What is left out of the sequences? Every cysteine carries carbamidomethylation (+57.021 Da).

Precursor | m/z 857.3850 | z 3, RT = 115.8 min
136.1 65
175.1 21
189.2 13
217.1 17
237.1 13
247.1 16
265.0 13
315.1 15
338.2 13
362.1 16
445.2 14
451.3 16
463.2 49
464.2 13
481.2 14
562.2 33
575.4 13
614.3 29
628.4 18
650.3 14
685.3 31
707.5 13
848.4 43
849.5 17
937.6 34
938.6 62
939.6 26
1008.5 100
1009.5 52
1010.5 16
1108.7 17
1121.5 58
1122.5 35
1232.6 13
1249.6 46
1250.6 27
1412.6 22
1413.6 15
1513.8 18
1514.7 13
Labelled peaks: 175.1 is y1 | 338.2 is y2 | 451.3 is y3 | 614.3 is y4 | 685.3 is y5 | 848.4 is y6 | 1008.5 is y7 | 1121.5 is y8 | 1249.6 is y9 | 1412.6 is y10 | 1513.8 is y11 | 217.1 is b2 | 481.2 is b4 | 1232.6 is y9-NH3 | 362.1 is b3-H2O | 463.2 is b4-H2O | 562.2 is b5-H2O | 189.2 is a2 | 136.1 is Y immonium | 464.2 is b4-H2O M+1 | 849.5 is y6 M+1 | 1009.5 is y7 M+1 | 1122.5 is y8 M+1 | 1250.6 is y9 M+1 | 1413.6 is y10 M+1 | 1514.7 is y11 M+1
Best match: DTYTVYGPCTYQICYAYLYR 0.99
Elemental formula: C118H164N26O35S2; Calculated mass: 2569.1294 Da; Precursor error: +1.5 ppm; Matched intensity: 73%; Bonds covered: 13 of 19; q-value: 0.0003; Protein: Polygalacturonase (A0A3Q7FTL7); Organism: Solanum lycopersicum; Observed mass: 2569.133 Da

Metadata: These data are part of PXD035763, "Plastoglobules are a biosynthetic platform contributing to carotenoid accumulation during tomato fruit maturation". The sample analysed here came from Solanum lycopersicum. Plastoglobules were isolated from chloroplasts of mature green tomato fruit and chromoplasts of ripe red fruit. Their proteomes were compared to test whether chromoplast plastoglobules act as a carotenoid biosynthesis platform. Two independent biological replicates were analysed per plastid type. Experimental condition: strain: Micro-Tom; material: fruit plastoglobules. The digestion used trypsin. The instrument was Orbitrap Exploris 480. Fragments were measured at unit resolution, so match them within 0.5 m/z.